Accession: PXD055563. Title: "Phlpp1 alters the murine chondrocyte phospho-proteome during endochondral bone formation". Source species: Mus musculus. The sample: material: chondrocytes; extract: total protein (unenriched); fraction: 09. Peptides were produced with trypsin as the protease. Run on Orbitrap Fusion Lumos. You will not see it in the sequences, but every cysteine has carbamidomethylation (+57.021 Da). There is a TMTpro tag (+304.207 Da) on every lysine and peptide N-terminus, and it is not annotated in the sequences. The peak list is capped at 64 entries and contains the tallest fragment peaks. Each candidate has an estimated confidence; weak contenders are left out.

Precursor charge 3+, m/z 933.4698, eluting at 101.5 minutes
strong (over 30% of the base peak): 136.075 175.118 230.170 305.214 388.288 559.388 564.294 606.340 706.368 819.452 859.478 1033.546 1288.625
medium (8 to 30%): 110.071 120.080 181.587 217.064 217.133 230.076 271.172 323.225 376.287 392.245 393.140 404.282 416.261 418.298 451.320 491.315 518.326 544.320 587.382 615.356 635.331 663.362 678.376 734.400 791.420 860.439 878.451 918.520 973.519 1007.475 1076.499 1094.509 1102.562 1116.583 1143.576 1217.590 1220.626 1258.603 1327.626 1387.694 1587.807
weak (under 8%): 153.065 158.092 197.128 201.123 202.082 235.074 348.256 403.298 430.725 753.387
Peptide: VSN[Deamidated]GAGSM[Oxidation]SVSLVADENPFAQGALR
Estimated confidence: 0.99
Modifications: deamidation on N3 and oxidation on M8
Bond coverage: 18 of 24
Neutral mass: 2797.388 Da
Residues whose order the peaks leave open: M8-V10, S11-L12, P18-F19, G22-L24
Explained peaks: 175.118 is y(1) | 416.261 is y(4) | 544.320 is y(5) | 615.356 is y(6) | 859.478 is y(8) | 973.519 is y(9) | 1102.562 is y(10) | 1217.590 is y(11) | 1288.625 is y(12) | 1387.694 is y(13) | 1587.807 is y(15) | 404.282 is b(1) | 491.315 is b(2) | 606.340 is b(3) | 663.362 is b(4) | 734.400 is b(5) | 791.420 is b(6) | 878.451 is b(7) | 158.092 is y(1)-NH3 | 860.439 is b(7)-H2O | 1007.475 is b(8)-H2O | 1094.509 is b(9)-H2O | 376.287 is a(1) | 120.080 is immonium F | 305.214 is tag ion